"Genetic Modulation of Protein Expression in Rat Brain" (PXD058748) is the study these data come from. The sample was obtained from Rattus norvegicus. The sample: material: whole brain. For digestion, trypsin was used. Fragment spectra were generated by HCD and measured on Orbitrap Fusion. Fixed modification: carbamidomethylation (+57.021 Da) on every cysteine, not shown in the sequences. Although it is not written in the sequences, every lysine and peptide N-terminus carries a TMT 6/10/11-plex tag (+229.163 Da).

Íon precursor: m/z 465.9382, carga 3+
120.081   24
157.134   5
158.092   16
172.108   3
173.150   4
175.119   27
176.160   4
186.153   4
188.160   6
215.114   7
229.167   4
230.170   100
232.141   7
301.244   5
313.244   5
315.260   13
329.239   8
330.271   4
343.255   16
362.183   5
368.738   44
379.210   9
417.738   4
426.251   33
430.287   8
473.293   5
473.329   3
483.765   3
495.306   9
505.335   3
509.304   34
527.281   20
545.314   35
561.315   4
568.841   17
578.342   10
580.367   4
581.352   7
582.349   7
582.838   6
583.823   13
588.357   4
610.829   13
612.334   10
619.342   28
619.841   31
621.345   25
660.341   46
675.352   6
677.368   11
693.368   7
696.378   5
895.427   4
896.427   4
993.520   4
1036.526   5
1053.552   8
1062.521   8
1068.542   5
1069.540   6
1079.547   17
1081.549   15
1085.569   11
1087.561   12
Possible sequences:
  ISDDKFGR: high
PTMs: only the fixed ones | Calculated monoisotopic mass: 1394.7924 Da | Precursor error: +0.3 ppm | Bonds covered: 7 of 7 | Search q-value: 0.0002 | Source protein: Coatomer subunit delta (Arcn1, Q66H80) | Species: Rattus norvegicus | Precursor neutral mass: 1394.793 Da | Residues the ladder does not order: none
Peak assignments:
imm. F 120.081
y1-NH3 158.092
y1 175.119
y2-NH3 215.114
tag ion 230.170
y2 232.141
a1 315.260
b1 343.255
y3-NH3 362.183
y4++ 368.738
y3 379.210
y5-NH3++ 417.738
y5++ 426.251
b2 430.287
int(DK) 473.293
y6++ 483.765
int(KF) 505.335
b5++ 509.304
y7++ 527.281
b3 545.314
b6++ 582.838
b4 660.341
int(SDDK) 675.352
y7-NH3 1036.526
y7 1053.552